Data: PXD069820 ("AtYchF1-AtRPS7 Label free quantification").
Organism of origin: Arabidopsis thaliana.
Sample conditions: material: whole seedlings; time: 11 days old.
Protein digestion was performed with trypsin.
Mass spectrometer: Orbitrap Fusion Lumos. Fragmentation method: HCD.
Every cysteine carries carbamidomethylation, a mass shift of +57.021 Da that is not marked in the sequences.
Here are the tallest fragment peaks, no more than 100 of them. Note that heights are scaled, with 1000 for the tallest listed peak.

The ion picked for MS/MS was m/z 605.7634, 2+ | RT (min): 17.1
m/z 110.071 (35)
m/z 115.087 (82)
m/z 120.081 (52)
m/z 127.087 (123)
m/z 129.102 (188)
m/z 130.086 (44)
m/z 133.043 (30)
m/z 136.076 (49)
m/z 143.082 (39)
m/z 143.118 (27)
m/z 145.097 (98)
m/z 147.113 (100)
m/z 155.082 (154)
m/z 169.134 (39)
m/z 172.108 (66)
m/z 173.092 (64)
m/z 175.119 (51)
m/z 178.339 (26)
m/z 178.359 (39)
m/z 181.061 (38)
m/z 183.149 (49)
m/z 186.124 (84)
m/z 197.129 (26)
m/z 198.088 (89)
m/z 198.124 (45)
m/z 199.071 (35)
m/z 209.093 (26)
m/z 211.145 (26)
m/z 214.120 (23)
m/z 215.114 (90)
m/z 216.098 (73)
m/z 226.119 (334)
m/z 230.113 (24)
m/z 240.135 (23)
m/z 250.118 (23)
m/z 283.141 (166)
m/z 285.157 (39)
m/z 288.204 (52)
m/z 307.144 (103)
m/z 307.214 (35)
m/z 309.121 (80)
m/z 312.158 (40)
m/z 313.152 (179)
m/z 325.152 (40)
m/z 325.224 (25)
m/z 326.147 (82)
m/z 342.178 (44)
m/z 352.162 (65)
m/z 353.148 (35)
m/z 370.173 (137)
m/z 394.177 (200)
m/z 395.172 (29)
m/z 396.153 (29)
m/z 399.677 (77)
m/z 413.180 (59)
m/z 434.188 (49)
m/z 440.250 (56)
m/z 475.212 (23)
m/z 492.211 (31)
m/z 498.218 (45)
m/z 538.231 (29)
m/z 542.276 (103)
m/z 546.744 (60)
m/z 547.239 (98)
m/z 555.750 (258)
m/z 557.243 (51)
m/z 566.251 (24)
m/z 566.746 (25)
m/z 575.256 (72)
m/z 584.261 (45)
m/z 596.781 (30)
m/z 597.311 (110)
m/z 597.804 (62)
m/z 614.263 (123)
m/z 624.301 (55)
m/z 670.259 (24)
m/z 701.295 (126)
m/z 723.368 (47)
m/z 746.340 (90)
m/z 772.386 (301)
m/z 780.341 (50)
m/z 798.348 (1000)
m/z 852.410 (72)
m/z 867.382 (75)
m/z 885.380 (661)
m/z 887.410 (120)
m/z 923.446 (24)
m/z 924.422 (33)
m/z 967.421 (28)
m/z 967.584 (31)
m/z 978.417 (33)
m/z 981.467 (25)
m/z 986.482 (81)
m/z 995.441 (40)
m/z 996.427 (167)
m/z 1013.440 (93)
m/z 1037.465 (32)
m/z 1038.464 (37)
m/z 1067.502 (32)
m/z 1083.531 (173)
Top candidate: [+43.0058]-GPQSPSGYSCK (prob. 80%); else something unlisted (prob. 20%)
Measured neutral mass: 1209.512 Da
Peak labels:
y1 147.113
y2 307.144
y3 394.177
y4 557.243
y5 614.263
y6 701.295
y7 798.348
y7^2 399.677
y8 885.380
y9 1013.440
y10^2 555.750
b2 198.088
b3 326.147
b4 413.180
y1-H2O 129.102
y1-NH3 130.086
y7-H2O 780.341
y8-H2O^2 434.188
y9-H2O^2 498.218
y10-H2O^2 546.744
y10-NH3^2 547.239
b3-NH3 309.121
b4-H2O 395.172
b4-NH3 396.153
int(PQ-CO) 198.124
int(QS) 216.098
int(PQ) 226.119
int(PQS) 313.152
int(PSGYS) 492.211
imm C(cam) 133.043
imm Y 136.076